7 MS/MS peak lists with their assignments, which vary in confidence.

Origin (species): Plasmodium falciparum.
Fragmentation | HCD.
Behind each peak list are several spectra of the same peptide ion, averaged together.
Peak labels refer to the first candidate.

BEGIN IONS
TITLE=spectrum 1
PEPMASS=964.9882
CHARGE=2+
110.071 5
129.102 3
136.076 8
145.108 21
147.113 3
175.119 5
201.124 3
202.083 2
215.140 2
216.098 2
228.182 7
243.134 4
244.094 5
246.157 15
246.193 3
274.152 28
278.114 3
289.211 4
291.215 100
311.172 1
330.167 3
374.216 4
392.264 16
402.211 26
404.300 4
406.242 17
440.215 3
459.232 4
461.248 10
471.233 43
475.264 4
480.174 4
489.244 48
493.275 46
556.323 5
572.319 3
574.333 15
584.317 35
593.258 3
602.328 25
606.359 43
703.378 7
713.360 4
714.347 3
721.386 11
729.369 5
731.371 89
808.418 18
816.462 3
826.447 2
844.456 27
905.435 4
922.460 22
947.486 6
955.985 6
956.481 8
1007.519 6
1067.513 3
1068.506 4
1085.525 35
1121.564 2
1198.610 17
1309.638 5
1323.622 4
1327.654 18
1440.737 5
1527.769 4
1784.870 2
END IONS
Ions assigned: Imm-Y at 136.076; whole tag at 145.108; internal SI at 201.124; internal NS at 202.083; internal IE-CO at 215.140; internal QS at 216.098; internal IE at 243.134; a1 at 246.157; b1 at 274.152; internal YN at 278.114; y1 at 291.215; internal SIE at 330.167; a2 at 374.216; b2 at 402.211; y2 at 406.242; a3 at 461.248; b3-H2O at 471.233; y3-H2O at 475.264; internal YNSD at 480.174; b3 at 489.244; y3 at 493.275; a4 at 574.333; b4-H2O at 584.317; b4 at 602.328; y4 at 606.359; y5-H2O at 703.378; b5-H2O at 713.360; b5-NH3 at 714.347; y5 at 721.386; b5 at 731.371; y6 at 808.418; a6 at 816.462; b6-H2O at 826.447; b6 at 844.456; y7-NH3 at 905.435; y7 at 922.460; parent-H2O 2+ at 955.985; parent-NH3 2+ at 956.481; b7 at 1007.519; y8-H2O at 1067.513; y8-NH3 at 1068.506; y8 at 1085.525; b8 at 1121.564; y9 at 1198.610; y10-H2O at 1309.638; b10 at 1323.622; y10 at 1327.654; y11 at 1440.737; y12 at 1527.769
Interpretation: [+144.1021]-EQSIEIYNSDISDK[+144.1021]
Probability correct: 0.99
Calculated monoisotopic mass: 1927.9618 Da

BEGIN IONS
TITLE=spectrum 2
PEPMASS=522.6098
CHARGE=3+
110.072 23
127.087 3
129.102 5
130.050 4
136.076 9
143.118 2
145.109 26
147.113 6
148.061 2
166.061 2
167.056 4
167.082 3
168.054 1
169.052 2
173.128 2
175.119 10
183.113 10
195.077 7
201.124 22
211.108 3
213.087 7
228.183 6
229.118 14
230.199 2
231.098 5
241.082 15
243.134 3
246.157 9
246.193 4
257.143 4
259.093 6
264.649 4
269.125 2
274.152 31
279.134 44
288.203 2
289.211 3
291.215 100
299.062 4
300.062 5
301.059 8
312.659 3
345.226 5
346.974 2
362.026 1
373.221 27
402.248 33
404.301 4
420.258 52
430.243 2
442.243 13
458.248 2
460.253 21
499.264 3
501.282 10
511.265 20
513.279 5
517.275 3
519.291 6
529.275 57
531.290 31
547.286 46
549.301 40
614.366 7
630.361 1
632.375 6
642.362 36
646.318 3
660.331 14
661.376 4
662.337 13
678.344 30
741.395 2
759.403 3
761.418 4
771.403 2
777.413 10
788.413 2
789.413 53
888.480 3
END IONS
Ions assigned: whole tag at 145.109; internal SL-CO at 173.128; internal SL-H2O at 183.113; internal SL at 201.124; internal EV-H2O at 211.108; internal EV at 229.118; internal EE-CO at 231.098; internal EE-H2O at 241.082; internal LE at 243.134; a1 at 246.157; internal EE at 259.093; b1 at 274.152; y1 at 291.215; a2 at 345.226; b2 at 373.221; y2-H2O at 402.248; y2 at 420.258; b3-H2O at 442.243; b3 at 460.253; a4 at 519.291; b4-H2O at 529.275; y3-H2O at 531.290; b4 at 547.286; y3 at 549.301; b5-H2O at 642.362; y4-H2O at 660.331; y4 at 678.344; y5-H2O at 759.403; a6 at 761.418; b6-H2O at 771.403; y5 at 777.413; b6 at 789.413; b7 at 888.480
Interpretation: [+144.1021]-EVSSLEVEEEK[+144.1021]
Probability correct: 0.99
Calculated monoisotopic mass: 1564.8076 Da

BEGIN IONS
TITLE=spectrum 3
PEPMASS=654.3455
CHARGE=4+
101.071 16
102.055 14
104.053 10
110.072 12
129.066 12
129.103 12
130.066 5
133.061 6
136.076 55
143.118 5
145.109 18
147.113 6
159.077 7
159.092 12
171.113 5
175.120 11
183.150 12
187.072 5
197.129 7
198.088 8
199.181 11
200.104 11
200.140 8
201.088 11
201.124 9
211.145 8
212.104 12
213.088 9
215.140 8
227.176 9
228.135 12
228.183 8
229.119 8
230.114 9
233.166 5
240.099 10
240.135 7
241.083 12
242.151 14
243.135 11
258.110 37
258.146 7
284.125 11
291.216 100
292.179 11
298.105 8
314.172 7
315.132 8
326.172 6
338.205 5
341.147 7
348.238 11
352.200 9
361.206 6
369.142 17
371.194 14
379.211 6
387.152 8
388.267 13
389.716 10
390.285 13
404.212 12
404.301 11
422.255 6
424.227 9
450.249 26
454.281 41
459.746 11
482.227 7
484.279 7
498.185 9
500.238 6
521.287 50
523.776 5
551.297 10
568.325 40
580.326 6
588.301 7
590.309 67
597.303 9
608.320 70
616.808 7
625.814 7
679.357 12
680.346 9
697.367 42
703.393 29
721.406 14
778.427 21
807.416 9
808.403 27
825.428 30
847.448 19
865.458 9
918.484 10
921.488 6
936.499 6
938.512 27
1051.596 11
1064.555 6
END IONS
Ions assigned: Imm-Q at 101.071; Imm-E at 102.055; internal GA at 129.066; Imm-Y at 136.076; internal IG-CO at 143.118; whole tag at 145.109; internal SA at 159.077; internal IG at 171.113; internal EG at 187.072; internal LL-CO at 199.181; internal AQ at 200.104; internal AE at 201.088; internal SI at 201.124; internal SAA-H2O at 212.104; internal EL-CO at 215.140; internal LL at 227.176; internal SAA at 230.114; internal QE-H2O at 240.099; internal SIG-H2O at 240.135; internal LQ at 242.151; internal EL at 243.135; internal QE at 258.110; internal SIG at 258.146; y1 at 291.216; b1 at 292.179; internal AEL at 314.172; internal QEG at 315.132; internal LQE at 371.194; b2 at 379.211; internal EGAE at 387.152; y5-H2O 2+ at 404.212; a3 at 422.255; b3 at 450.249; y2 at 454.281; internal LLQE at 484.279; b4 at 521.287; y3-NH3 at 551.297; y3 at 568.325; a5 at 580.326; b5-H2O at 590.309; b5 at 608.320; y4-H2O at 679.357; y4-NH3 at 680.346; y4 at 697.367; b6-H2O at 703.393; b6 at 721.406; b7 at 778.427; y5-H2O at 807.416; y5-NH3 at 808.403; y5 at 825.428; b8-H2O at 847.448; b8 at 865.458; b9-H2O at 918.484; y6-NH3 at 921.488; b9 at 936.499; y6 at 938.512; y7 at 1051.596; b10 at 1064.555
Interpretation: [+144.1021]-FSAASIGSAQEGAELLLQENYK[+144.1021]
Probability correct: 0.99
Calculated monoisotopic mass: 2613.3530 Da

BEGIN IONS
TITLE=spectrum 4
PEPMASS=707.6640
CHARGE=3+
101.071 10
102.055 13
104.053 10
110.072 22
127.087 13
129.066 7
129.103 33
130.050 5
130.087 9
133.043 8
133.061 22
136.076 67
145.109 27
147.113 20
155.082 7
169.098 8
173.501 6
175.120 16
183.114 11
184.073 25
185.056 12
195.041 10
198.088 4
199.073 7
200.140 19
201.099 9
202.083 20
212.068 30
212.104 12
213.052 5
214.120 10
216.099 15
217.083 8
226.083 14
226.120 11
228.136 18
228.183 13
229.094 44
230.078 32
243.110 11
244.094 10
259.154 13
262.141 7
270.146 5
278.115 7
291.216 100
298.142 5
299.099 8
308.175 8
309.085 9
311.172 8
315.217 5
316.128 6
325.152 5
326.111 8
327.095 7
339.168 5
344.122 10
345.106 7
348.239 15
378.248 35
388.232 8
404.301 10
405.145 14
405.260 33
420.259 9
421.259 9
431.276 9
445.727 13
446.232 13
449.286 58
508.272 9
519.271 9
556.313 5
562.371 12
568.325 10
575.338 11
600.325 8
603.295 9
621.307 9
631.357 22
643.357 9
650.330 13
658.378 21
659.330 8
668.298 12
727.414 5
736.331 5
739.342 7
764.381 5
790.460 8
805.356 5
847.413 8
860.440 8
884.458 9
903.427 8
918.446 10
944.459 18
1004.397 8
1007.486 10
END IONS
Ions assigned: Imm-E at 102.055; Imm-M at 104.053; whole tag at 145.109; y1 at 291.216; internal NNS at 316.128; y2 at 378.248; y3-H2O at 431.276; y3 at 449.286; y4 at 562.371; b4-H2O at 603.295; b4 at 621.307; b5 at 736.331; y6 at 790.460; b6-H3PO4 at 805.356; b7-H3PO4 at 918.446
Interpretation: [+144.1021]-EM[+15.9949]LSDS[+79.9663]LNNSNNIASK[+144.1021]
Probability correct: 0.85
Competing matches: [+144.1021]-EM[+15.9949]LSDSLNNS[+79.9663]NNIASK[+144.1021] [0.15]
Calculated monoisotopic mass: 2119.9700 Da

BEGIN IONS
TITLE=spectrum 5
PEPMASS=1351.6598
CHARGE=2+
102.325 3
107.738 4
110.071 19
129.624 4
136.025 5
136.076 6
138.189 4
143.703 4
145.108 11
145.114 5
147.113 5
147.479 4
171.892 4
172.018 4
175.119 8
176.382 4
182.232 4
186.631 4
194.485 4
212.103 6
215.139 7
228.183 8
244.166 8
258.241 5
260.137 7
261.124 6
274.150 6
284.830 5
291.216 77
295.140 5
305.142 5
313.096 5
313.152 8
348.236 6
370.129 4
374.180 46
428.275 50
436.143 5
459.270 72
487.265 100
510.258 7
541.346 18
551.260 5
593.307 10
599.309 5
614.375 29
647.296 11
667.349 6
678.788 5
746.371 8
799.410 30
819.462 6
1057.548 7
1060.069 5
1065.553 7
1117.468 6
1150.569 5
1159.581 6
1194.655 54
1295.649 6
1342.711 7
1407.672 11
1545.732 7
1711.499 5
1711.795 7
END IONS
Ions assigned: Imm-H at 110.071; Imm-Y at 136.076; whole tag at 145.108; internal NP at 212.103; b1 at 260.137; internal PY at 261.124; y1 at 291.216; internal PTN-H2O at 295.140; internal PTN at 313.152; b2 at 374.180; y2 at 428.275; a3 at 459.270; b3 at 487.265; y4 at 614.375; b5-H2O at 667.349; b6 at 799.410; b10 at 1295.649; y10 at 1407.672
Interpretation: [+144.1021]-DNLPTNPYVHLFEEC[+57.0215]DSVHK[+144.1021]
Probability correct: 0.90
Calculated monoisotopic mass: 2701.3050 Da

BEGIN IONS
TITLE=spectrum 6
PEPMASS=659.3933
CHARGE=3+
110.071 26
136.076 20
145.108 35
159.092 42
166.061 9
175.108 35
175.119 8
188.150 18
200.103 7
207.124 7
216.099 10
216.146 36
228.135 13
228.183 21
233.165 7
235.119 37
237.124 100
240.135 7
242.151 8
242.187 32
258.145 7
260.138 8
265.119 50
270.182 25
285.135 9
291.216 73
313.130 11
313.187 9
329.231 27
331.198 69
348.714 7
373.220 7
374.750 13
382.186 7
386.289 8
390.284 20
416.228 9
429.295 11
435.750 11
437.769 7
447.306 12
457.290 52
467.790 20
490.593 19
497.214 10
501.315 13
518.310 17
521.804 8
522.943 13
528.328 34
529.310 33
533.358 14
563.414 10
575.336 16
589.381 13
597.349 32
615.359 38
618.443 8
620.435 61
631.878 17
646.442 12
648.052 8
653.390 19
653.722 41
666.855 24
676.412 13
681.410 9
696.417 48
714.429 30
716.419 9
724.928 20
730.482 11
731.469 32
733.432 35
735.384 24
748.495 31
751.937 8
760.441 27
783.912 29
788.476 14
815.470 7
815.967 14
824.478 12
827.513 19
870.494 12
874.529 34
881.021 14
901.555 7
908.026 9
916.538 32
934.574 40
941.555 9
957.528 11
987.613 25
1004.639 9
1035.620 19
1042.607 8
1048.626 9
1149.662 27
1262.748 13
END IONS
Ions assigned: whole tag at 145.108; Imm-W at 159.092; a1 at 188.150; internal QA at 200.103; internal NT at 216.099; b1 at 216.146; internal LN at 228.135; internal ASV-H2O at 240.135; internal LQ at 242.151; internal ASV at 258.145; y1 at 291.216; internal LQA at 313.187; b2 at 329.231; y4 2+ at 374.750; a3 at 429.295; b3 at 457.290; y5 2+ at 467.790; y6 2+ at 518.310; b4 at 528.328; y2 at 563.414; y7 2+ at 575.336; b5-H2O at 597.349; b5 at 615.359; y3 at 620.435; y8 2+ at 631.878; parent-H2O 3+ at 653.390; parent-NH3 3+ at 653.722; y9 2+ at 681.410; b6-H2O at 696.417; b6 at 714.429; y10-NH3 2+ at 716.419; y10 2+ at 724.928; y4-H2O at 730.482; y4-NH3 at 731.469; y4 at 748.495; y11-NH3 2+ at 751.937; y11 2+ at 760.441; y12-H2O 2+ at 815.470; y12-NH3 2+ at 815.967; y12 2+ at 824.478; b7 at 827.513; y13 2+ at 881.021; y5 at 934.574; b8 at 941.555; y6 at 1035.620; b9 at 1042.607; y7 at 1149.662; y8 at 1262.748
Interpretation: [+144.1021]-ALQASVLNTWQGK[+144.1021]K[+144.1021]
Probability correct: 0.99
Calculated monoisotopic mass: 1975.1580 Da

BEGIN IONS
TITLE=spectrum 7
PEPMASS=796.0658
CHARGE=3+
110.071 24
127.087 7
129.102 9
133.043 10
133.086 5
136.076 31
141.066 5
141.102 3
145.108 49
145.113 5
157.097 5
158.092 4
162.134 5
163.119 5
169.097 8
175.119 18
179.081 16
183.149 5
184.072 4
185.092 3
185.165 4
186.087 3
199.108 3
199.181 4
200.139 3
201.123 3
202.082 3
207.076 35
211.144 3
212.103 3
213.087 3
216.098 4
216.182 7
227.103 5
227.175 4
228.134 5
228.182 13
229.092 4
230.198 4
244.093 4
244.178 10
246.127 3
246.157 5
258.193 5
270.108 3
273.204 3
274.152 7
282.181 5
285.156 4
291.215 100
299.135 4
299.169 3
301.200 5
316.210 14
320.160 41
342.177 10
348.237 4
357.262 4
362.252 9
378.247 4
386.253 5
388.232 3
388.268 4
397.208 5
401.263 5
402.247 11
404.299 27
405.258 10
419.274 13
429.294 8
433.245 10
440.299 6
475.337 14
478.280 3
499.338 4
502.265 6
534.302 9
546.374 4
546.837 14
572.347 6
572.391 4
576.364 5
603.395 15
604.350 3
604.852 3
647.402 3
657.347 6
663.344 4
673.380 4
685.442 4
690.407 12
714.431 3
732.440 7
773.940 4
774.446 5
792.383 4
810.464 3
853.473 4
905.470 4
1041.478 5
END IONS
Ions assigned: Imm-H at 110.071; whole tag at 145.108; y1-NH3 at 158.092; y1 at 175.119; y5 2+ at 301.200; a3 at 440.299; b7 at 810.464; y7 at 853.473; b18-NH3 2+ at 1041.478
Interpretation: [+144.1021]-E[-18.0106]LVASSPEM[+15.9949]GQDFDHVTLLR
Probability correct: 0.60
Competing matches: [+144.1021]-ELNVIEGNYM[+15.9949]PRFEENK[+144.1021] [0.05]